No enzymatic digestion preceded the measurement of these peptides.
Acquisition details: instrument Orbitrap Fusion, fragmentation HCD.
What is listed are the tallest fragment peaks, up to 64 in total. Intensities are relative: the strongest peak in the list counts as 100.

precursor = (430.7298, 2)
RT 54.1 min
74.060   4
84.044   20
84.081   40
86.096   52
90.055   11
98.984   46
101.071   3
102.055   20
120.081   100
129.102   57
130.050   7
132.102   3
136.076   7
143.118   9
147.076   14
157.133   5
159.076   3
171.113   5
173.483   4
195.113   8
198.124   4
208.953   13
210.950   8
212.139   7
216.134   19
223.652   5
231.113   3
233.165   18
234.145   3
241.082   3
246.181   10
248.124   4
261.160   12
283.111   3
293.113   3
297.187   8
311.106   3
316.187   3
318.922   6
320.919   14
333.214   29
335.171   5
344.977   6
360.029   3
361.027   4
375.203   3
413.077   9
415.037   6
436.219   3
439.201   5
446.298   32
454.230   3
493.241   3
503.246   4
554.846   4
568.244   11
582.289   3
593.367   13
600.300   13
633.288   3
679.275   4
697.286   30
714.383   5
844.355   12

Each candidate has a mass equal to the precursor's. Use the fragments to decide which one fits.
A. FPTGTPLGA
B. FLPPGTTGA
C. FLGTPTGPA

Candidate B, FLPPGTTGA. Per candidate, the matched b and y ions number 3 for A, 7 for B and 3 for C.

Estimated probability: 0.98
Fragment matches: y1 90.055 | y2 147.076 | y3 248.124 | y6 503.246 | y7 600.300 | b2 261.160 | b7 714.383 | y7-H2O 582.289 | a2 233.165 | PPGTT internal 454.230 | imm. T 74.060 | imm. L/I 86.096 | imm. F 120.081